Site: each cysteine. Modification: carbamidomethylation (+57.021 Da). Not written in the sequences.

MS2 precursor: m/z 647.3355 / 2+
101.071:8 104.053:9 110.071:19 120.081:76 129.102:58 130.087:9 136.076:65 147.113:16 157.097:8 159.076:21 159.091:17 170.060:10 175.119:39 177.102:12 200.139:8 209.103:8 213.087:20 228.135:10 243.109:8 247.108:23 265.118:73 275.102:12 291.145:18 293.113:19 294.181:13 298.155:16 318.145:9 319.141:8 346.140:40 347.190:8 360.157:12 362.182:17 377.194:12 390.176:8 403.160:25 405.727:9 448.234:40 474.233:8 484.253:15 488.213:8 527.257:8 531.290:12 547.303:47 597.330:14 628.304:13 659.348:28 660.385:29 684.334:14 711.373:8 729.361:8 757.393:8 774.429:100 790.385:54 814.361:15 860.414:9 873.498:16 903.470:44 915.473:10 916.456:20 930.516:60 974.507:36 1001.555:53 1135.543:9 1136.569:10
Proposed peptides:
#1 EYAGVNLVAMAR	near certain, 99%
Modifications: none | Chemical formula: C56H92N16O17S | Theoretical neutral mass: 1292.6547 Da | Precursor error: +1.3 ppm | Matched intensity: 51% | Precursor neutral mass: 1292.656 Da | Residues whose order the peaks leave open: E1-Y2, M10-A11
Peak assignments: {"y1": 175.119, "y3": 377.194, "y4": 448.234, "y5": 547.303, "y6": 660.385, "y7": 774.429, "y8": 873.498, "y9": 930.516, "y10": 1001.555, "b2": 293.113, "b2-H2O": 275.102, "b3-H2O": 346.140, "b4-H2O": 403.160, "b7-H2O": 729.361, "a2": 265.118, "int(GV-CO)": 129.102, "int(GV)": 157.097, "int(NL-CO)": 200.139, "int(NL)": 228.135, "M immonium": 104.053, "Y immonium": 136.076}
Further peaks fit a co-eluting peptide: KWPDFQGYGFNLHAEK, charge 3, m/z 646.32; its peaks: y1 147.113, y3 347.190, y4 484.253, b4 527.257, y8 915.473

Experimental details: Organism: Dreissena rostriformis bugensis. Sample details: material: digestive gland. The peptides result from digestion with trypsin. Spectra from Q Exactive HF-X.